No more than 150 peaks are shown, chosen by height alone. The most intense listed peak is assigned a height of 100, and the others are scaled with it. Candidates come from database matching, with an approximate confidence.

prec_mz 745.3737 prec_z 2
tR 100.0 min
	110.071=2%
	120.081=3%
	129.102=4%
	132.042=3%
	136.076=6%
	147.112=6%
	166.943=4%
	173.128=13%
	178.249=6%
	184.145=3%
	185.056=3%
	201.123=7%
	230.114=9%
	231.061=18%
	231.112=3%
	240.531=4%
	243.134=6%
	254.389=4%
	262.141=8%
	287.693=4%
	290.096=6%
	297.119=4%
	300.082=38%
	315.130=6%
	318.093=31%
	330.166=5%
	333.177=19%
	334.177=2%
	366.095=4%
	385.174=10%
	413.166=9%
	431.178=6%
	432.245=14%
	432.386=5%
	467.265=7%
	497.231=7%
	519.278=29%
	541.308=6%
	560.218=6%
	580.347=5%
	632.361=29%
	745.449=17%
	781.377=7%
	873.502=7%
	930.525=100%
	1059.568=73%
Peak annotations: 129.102 is y1-H2O | 147.112 is y1 | 173.128 is int(SL-CO) | 201.123 is int(SL) | 231.061 is b2 | 243.134 is int(LE) | 262.141 is y2 | 290.096 is a3 | 297.119 is int(EGQ-H2O) | 300.082 is b3-H2O | 315.130 is int(EGQ) | 318.093 is b3 | 330.166 is int(SLE) | 333.177 is y3 | 334.177 is y3+i | 413.166 is b4-H2O | 431.178 is b4 | 432.245 is y4 | 519.278 is y5 | 560.218 is b5 | 632.361 is y6 | 873.502 is y8 | 930.525 is y9 | 1059.568 is y10
Top hit: DDSLEGQILSVADK (prob. 99%)
Modified residues: none; Cleavages seen: 11 of 13; Order not shown by the fragments: Q7-I8

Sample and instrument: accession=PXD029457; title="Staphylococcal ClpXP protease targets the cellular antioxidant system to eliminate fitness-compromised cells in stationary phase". Sampled organism(s): Staphylococcus aureus. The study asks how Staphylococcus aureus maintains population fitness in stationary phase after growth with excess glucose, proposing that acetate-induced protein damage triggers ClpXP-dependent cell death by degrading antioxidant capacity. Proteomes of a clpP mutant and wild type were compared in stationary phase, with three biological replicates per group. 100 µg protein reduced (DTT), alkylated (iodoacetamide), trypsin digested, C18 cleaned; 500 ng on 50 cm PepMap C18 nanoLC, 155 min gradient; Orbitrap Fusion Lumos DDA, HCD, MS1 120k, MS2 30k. The digestion used trypsin. MS/MS acquired on Orbitrap Fusion Lumos.